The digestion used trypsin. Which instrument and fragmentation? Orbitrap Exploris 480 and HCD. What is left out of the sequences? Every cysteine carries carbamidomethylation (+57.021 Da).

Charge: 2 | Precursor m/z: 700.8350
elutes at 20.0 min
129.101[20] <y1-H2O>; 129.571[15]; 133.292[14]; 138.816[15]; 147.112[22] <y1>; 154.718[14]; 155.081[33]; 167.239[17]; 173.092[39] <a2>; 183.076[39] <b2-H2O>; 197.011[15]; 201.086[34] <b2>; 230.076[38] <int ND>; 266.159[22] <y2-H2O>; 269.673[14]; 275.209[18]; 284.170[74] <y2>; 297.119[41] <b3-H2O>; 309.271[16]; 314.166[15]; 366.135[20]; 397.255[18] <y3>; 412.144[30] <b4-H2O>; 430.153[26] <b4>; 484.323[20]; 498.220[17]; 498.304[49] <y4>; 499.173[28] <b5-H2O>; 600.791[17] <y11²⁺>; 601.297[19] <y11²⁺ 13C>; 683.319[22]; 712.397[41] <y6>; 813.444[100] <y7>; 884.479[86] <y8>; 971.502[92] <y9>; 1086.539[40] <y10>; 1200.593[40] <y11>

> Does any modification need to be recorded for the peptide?
The answer is no.

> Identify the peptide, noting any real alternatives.
EANDSATDVTLHK (prob. 99%)

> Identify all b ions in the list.
b2 and b4.